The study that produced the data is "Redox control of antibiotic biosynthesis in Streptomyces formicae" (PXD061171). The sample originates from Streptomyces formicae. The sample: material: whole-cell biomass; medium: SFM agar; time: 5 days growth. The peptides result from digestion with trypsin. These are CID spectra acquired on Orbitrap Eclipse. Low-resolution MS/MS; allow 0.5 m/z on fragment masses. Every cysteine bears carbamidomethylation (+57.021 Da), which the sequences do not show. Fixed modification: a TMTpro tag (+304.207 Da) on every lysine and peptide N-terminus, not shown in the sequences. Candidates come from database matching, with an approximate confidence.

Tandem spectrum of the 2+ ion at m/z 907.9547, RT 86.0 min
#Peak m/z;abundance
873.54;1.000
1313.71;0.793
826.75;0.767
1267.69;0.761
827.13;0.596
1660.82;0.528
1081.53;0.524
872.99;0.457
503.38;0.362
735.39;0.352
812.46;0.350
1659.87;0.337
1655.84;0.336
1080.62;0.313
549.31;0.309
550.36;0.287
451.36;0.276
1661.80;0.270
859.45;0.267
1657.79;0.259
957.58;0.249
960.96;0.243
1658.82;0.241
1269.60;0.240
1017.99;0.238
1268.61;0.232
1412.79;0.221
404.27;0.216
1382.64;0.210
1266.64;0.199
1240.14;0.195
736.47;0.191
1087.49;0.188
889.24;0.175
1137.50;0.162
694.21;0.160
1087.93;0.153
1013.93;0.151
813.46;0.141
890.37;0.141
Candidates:
* EDGEPAAFFPFQR (confidence 90%)
Modifications: only the fixed ones; Precursor error: -0.6 ppm; Intensity explained: 12%; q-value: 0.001; Protein match: BioF2-like acetyltransferase domain-containing protein (KY5_1596, A0A291Q594); Position in protein: 61-73; Residues the ladder does not order: E1-D2, G3-E4, P5-F8, F9-R13
Annotation: 549.31 (b2), 694.21 (y5), 735.39 (b4), 736.47 (b4 M+1), 1080.62 (y9), 1266.64 (y11)